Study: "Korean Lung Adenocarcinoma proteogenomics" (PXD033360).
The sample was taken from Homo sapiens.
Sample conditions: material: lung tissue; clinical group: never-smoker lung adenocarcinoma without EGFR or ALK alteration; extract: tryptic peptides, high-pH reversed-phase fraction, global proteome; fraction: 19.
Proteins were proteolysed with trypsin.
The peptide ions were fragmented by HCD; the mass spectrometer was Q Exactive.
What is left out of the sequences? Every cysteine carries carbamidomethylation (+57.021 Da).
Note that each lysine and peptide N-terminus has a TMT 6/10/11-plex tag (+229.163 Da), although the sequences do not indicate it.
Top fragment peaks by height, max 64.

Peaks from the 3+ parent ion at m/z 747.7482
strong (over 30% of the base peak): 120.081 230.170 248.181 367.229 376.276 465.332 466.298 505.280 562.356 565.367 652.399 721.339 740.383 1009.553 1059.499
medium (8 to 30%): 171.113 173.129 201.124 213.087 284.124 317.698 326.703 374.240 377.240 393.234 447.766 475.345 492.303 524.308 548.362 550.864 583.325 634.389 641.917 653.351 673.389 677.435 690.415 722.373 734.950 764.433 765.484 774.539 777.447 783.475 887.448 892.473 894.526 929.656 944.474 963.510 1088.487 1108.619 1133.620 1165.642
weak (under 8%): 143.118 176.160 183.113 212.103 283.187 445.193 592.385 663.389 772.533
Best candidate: HVVSLEDVGLADSQWK, almost certain
Modifications: only the fixed ones | Formula: C95[13C]8H163N23[15N]2O30 | Calculated mass: 2240.2207 Da | Error: +0.9 ppm | Intensity explained: 60% | Source protein: Thrombospondin-2 (THBS2, P35442) | Location: 135-150 | Protein's organism: Homo sapiens | Neutral mass: 2240.223 Da
Explained peaks: GL-CO internal = 143.118, GL internal = 171.113, SL-CO internal = 173.129, SL-H2O internal = 183.113, SL internal = 201.124, tag ion = 230.170, b3^2 = 283.187, b4-H2O^2 = 317.698, b4^2 = 326.703, b1 = 367.229, b5-H2O^2 = 374.240, y1 = 376.276, SLED internal = 445.193, b6^2 = 447.766, b2 = 466.298, b7^2 = 505.280, y2 = 562.356, b3 = 565.367, b9^2 = 583.325, b4-H2O = 634.389, b4 = 652.399, y3-NH3 = 673.389, y3 = 690.415, b5 = 765.484, y4 = 777.447, y5 = 892.473, b6 = 894.526, y6 = 963.510, b7 = 1009.553, b8 = 1108.619, y8 = 1133.620, b9 = 1165.642